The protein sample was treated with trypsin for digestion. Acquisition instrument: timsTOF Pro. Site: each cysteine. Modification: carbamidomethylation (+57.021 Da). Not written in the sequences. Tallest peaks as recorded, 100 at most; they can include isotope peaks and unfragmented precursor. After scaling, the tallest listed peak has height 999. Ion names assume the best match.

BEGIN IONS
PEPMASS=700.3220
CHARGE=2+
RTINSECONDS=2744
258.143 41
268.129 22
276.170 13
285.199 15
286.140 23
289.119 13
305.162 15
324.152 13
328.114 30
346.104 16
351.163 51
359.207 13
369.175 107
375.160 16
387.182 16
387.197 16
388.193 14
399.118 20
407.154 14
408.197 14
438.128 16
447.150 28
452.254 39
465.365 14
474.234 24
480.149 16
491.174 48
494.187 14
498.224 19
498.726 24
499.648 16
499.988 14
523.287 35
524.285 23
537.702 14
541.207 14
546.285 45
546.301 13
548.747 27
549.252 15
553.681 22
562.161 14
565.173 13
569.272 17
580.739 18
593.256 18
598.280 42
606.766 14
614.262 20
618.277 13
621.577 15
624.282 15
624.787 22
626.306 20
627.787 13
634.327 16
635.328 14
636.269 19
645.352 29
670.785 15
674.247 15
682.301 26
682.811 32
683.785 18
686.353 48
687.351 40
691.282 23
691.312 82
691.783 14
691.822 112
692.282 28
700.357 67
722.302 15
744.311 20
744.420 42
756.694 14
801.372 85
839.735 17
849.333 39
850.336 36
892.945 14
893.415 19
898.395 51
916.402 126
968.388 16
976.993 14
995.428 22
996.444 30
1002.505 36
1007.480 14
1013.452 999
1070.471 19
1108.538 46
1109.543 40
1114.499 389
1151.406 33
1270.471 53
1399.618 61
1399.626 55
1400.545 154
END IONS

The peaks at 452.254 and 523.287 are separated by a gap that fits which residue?
The gap is 71.033, which matches alanine (A), residue mass 71.037.

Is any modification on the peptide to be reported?
No reportable modification.

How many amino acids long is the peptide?
Number of residues: 13.

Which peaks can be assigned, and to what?
452.254 -> y4+, 523.287 -> y5+, 686.353 -> y6+, 801.372 -> y7+, 916.402 -> y8+, 1013.452 -> y9+, 1114.499 -> y10+, 286.140 -> b3+, 387.182 -> b4+, 276.170 -> y2-H2O+, 898.395 -> y8-H2O+, 995.428 -> y9-H2O+, 996.444 -> y9-NH3+, 498.224 -> y9-H2O++, 498.726 -> y9-NH3++, 548.747 -> y10-H2O++, 598.280 -> y11-H2O++, 268.129 -> b3-H2O+, 369.175 -> b4-H2O+, 258.143 -> a3+, 691.312 -> precursor-H2O++, 691.822 -> precursor-NH3++, 1399.626 -> precursor+, 328.114 -> PDD internal, 407.154 -> DYAG internal, 491.174 -> PDDY internal, 549.252 -> y10-H2O++ isotope, 687.351 -> y6+ isotope

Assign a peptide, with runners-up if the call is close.
EGVTPDDYAGTFK
Chance of being right: 0.99

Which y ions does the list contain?
y4, y5, y6, y7, y8, y9 and y10.